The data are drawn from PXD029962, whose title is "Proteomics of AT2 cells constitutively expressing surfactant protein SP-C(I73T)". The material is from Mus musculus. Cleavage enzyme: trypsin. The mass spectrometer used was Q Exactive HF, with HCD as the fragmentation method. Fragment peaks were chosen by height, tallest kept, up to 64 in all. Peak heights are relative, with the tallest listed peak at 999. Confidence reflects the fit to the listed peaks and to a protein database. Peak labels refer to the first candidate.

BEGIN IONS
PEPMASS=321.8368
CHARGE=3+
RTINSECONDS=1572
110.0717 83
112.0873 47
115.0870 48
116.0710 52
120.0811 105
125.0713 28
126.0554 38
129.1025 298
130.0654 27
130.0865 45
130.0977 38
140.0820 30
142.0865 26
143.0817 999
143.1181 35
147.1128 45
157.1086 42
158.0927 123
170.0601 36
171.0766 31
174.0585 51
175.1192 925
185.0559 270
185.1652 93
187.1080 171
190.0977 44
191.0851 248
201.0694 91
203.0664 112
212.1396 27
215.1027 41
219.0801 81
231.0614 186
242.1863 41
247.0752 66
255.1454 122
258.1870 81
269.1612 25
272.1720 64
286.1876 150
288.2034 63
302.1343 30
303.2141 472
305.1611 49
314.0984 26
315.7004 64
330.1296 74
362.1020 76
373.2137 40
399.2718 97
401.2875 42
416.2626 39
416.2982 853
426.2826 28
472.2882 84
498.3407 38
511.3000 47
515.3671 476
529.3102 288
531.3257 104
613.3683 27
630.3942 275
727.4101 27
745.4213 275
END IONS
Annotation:
  175.1192 y1 +R
  303.2141 y2 +K
  416.2982 y3 +I
  515.3671 y4 +V
  258.1870 y4 2+
  630.3942 y5 +D
  315.7004 y5 2+
  745.4213 y6 +D
  373.2137 y6 2+
  219.0801 b2 +SM
  157.1086 y1-H2O
  158.0927 y1-NH3
  286.1876 y2-NH3
  399.2718 y3-NH3
  498.3407 y4-NH3
  613.3683 y5-NH3
  727.4101 y6-H2O
  201.0694 b2-H2O
  191.0851 a2
  187.1080 internal DV-CO
  203.0664 internal DD-CO
  215.1027 internal DV
  231.0614 internal DD
  242.1863 internal IK
  247.0752 internal MD
  330.1296 internal DDV
  362.1020 internal MDD
  112.0873 R-NH3 immonium
Suggested sequence: SMDDVIKR
Assignment confidence: firm
Formula: C39H70N12O14S
Precursor error: +3.2 ppm
Intensity explained: 60%
Cleavages seen: 6 of 7
Observed mass: 962.489 Da
Order not shown by the fragments: S1-M2